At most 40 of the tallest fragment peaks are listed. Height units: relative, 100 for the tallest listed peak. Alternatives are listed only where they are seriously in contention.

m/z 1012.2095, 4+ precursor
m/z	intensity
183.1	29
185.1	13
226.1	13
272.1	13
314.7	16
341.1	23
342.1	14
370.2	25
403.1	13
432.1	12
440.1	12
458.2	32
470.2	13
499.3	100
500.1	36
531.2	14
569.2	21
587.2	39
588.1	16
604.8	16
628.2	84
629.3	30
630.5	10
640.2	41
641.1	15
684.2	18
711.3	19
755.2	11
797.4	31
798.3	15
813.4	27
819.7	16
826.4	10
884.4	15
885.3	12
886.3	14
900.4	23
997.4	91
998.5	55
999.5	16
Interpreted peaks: 272.1 y2, 314.7 y5(2+), 432.1 y3, 499.3 y9(2+), 531.2 y4, 628.2 y5, 629.3 y5 iso1, 640.2 b6, 641.1 b6 iso1, 711.3 b7, 813.4 y7, 826.4 b8, 900.4 y8, 997.4 y9, 998.5 y9 iso1
Proposed sequence: ADPQDLADPQDRGDSQDMPSLPGTSDEPIPSGQPVC(+57.02)PR 90%
Calculated mass: 4044.8066 Da | Explained intensity: 54% | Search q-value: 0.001 | Protein: Germ cell nuclear acidic protein (Gcna, A0A1D9BZF0) | Taxon: Mus musculus | Stretches of unproven order: A1-L6, P9-I29, G32-Q33, P37-R38

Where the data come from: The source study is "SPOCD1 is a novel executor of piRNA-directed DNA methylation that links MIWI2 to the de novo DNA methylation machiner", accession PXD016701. Sample: Mus musculus. Cleaved with trypsin. Instrument: Orbitrap Fusion Lumos (fragmentation by HCD). Fragment tolerance: 0.5 m/z.